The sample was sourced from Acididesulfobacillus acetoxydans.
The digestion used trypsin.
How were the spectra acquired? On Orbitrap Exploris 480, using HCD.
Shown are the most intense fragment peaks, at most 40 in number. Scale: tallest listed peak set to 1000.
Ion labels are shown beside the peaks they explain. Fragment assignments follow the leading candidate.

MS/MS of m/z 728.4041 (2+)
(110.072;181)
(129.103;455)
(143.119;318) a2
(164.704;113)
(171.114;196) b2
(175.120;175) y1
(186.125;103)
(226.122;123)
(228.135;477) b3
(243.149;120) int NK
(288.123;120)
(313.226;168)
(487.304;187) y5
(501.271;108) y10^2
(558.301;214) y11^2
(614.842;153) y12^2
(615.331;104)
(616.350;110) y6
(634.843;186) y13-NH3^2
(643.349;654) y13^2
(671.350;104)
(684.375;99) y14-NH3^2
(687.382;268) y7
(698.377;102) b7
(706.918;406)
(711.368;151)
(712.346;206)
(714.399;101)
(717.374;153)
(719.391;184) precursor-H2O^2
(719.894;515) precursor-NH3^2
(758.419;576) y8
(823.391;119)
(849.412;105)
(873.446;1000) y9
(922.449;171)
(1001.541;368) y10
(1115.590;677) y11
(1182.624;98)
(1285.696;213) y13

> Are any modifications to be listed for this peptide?
Modifications to report: none.

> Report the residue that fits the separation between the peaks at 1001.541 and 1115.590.
Gap: 114.049 | Match: asparagine (N) | Residue mass: 114.043

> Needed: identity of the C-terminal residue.
Arginine, written R.

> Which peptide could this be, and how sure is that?
AVGLNKDAAEAAGIR - confident, 99%

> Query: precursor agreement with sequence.
Against the calculated m/z of 728.3993, the error is +6.5 ppm.

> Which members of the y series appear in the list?
y1, y5, y6, y7, y8, y9, y10, y11, y12 and y13.

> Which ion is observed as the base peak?
For m/z 873.446, the assignment is y9: the last 9 residues (DAAEAAGIR), charge 1+.

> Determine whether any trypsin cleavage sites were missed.
Yes; the enzyme missed 1, after K6.